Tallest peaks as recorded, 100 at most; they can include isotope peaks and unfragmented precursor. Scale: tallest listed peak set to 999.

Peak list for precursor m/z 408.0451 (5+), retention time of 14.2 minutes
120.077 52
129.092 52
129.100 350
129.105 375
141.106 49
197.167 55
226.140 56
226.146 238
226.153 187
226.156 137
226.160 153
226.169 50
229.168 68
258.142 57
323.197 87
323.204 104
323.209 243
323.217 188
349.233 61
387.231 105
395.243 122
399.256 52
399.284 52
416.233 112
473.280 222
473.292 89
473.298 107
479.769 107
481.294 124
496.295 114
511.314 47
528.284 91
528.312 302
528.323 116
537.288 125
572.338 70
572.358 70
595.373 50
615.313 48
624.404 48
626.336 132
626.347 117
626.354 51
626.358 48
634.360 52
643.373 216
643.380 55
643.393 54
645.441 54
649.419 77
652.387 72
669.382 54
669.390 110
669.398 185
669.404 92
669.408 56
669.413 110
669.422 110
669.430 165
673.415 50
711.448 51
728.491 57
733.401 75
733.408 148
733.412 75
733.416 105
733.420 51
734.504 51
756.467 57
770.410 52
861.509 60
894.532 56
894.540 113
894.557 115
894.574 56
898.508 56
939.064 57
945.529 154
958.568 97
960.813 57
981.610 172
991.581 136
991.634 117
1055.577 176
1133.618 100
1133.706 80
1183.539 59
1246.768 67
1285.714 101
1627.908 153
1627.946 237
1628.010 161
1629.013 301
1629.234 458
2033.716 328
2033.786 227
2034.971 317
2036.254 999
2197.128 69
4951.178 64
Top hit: NLRMKLPKPPKPVSKM(+15.99)R, 0.90
Modified residues: oxidation on M16
Elemental formula: C90H162N28O21S2
Theoretical neutral mass: 2035.1911 Da
Mass error: -1.0 ppm
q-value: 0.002
Protein: HLA class II histocompatibility antigen gamma chain (CD74, P04233)
Residues: 92-108
Organism: Homo sapiens
Precursor neutral mass: 2035.189 Da
Order not fixed by the main ion series: N1-M4, P12-V13, S14-K15, M16-R17
Ions assigned: 528.312 is y9++ | 643.373 is b5 | 981.610 is b8 | 537.288 is y4 | 395.243 is y10+++ | 626.347 is b5-NH3 | 894.557 is y8-CH4SO | 669.413 is y6-CH4SO | 958.568 is y8 | 473.292 is y4-CH4SO | 733.401 is y6 | 572.358 is b15+++ | 861.509 is y7 | 258.142 is b4++ | 756.467 is b6 | 643.393 is b11-H2O++

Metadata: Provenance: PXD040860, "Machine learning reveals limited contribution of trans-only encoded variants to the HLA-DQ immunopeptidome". The biological material was derived from Homo sapiens. The peptides went into the measurement without being digested by a protease. MS used: TripleTOF 5600.